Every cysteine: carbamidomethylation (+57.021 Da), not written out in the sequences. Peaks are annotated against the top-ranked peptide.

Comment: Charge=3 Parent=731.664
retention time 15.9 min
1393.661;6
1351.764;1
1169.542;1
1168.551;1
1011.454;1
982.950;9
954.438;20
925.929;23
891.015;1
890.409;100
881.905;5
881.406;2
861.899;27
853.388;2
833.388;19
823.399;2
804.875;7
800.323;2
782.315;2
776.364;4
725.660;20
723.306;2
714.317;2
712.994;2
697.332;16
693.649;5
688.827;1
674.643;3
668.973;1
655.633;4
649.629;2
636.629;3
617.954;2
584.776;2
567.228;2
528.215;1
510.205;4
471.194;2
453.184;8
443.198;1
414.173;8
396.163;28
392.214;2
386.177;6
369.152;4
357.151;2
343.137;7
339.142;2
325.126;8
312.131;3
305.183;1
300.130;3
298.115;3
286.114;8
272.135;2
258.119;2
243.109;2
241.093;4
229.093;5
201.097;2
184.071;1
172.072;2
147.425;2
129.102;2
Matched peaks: 305.183 -> y(3), 392.214 -> y(4), 823.399 -> y(8), 1168.551 -> y(11), 584.776 -> y(11)++, 1393.661 -> y(13), 697.332 -> y(13)++, 776.364 -> y(15)++, 804.875 -> y(16)++, 833.388 -> y(17)++, 861.899 -> y(18)++, 890.409 -> y(19)++, 925.929 -> y(20)++, 954.438 -> y(21)++, 982.950 -> y(22)++, 1011.454 -> y(23)++, 674.643 -> y(23)+++, 693.649 -> y(24)+++, 172.072 -> b(3), 229.093 -> b(4), 286.114 -> b(5), 343.137 -> b(6), 414.173 -> b(7), 471.194 -> b(8), 528.215 -> b(9), 800.323 -> b(13), 129.102 -> y(1)-H2O, 853.388 -> y(18)-NH3++, 881.406 -> y(19)-H2O++, 325.126 -> b(6)-H2O, 396.163 -> b(7)-H2O, 453.184 -> b(8)-H2O, 510.205 -> b(9)-H2O, 567.228 -> b(10)-H2O, 782.315 -> b(13)-H2O, 201.097 -> a(4), 258.119 -> a(5), 386.177 -> a(7), 443.198 -> a(8), 725.660 -> prec-H2O+++, 243.109 -> internal GGGA
Candidates:
1. GGGGGGAGGGGSAPQGCKCASLSSAK (99%)
PTMs: only the fixed ones
Molecular formula: C84H141N31O34S2
Calculated mass: 2191.9699 Da
Intensity explained: 88%
Bond coverage: 15 of 25
Neutral mass: 2191.970 Da
Order taken from the database: S12-A13, P14-Q15, G16-K18, C19-L22, S24-K26

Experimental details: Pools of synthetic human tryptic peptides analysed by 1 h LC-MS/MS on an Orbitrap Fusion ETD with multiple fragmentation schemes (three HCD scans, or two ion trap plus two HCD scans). Sample details: run type: standard. Which fragmentation method? HCD. Origin: chemical peptide synthesis.